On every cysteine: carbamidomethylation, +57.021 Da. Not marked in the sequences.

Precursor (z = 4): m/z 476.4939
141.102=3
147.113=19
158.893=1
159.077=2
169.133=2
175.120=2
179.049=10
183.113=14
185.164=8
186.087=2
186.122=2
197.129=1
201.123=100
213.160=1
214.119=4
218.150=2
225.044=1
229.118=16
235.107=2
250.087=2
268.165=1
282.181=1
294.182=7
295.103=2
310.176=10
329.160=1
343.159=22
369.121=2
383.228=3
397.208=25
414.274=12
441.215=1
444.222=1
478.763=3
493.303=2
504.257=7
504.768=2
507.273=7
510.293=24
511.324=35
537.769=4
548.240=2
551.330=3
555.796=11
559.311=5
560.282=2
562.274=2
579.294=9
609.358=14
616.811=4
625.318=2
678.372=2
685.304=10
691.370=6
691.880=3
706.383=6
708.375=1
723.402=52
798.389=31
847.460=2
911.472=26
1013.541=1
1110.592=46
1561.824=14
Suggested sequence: ERFDHILYTGCPPVAK (50%) or ERFDHIIYTGCPPVAK (50%)
Measured neutral mass: 1901.946 Da
Peak assignments, assuming the first:
147.113,y1+ +K
218.150,y2+ +A
414.274,y4+ +PV
511.324,y5+ +P
678.372,y12++
548.240,b4+
685.304,b5+ +H
343.159,b5++
798.389,b6+ +I
911.472,b7+ +L
537.769,b8++ +Y
616.811,b10++ +TG
201.123,y2-NH3+
579.294,b9-H2O++
159.077,int TG
169.133,int PV-CO
197.129,int PV
268.165,int PVA
294.182,int PPV

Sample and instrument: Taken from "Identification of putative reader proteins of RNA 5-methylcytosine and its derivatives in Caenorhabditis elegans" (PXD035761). The sample is from Caenorhabditis elegans. Experimental condition: material: whole worm lysate, RNA bait pulldown; time: gravid adult; medium: NGM plates with E. coli HB101. Protease for the digest: trypsin. The mass spectrometer used for acquisition was Q Exactive. These are deconvoluted peaks, so an ion of higher charge, the precursor included, can appear at its 1+ m/z.